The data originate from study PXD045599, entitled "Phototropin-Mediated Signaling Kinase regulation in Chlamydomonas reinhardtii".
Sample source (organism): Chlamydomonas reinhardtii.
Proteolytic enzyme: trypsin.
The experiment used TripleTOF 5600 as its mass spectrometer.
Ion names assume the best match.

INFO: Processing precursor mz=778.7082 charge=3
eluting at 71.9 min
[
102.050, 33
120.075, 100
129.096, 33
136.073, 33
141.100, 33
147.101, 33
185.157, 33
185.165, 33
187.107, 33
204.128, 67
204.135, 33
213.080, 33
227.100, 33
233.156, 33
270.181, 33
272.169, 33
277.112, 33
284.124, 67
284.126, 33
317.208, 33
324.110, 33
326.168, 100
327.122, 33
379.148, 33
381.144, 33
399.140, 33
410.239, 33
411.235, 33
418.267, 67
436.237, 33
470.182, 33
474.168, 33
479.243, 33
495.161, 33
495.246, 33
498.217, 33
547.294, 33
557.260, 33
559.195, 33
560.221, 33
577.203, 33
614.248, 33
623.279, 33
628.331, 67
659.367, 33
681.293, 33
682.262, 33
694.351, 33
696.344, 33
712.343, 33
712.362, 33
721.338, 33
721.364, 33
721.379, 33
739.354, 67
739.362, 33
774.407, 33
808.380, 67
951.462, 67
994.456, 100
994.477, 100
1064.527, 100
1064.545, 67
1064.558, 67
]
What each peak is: {"204.135": "y2", "418.267": "y4", "694.351": "y6", "808.380": "y7", "994.456": "y9", "270.181": "b3", "739.362": "b7", "1064.527": "b10", "187.107": "y2-17", "185.165": "a2", "284.124": "int. GPE"}
Hits:
1. LVGPEDQPDLFEGENM[+15.9949]ETLGK | 90%
Formula: C100H156N24O38S | Intensity explained: 22% | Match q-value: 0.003 | Source protein: Uncharacterized protein (CHLRE_17g732250v5, A8JFD6) | Precursor neutral mass: 2333.103 Da | Order not shown by the fragments: L1-G3, P4-Q7, P8-L10, F11-E12, G13-E14, M16-E17, T18-L19, G20-K21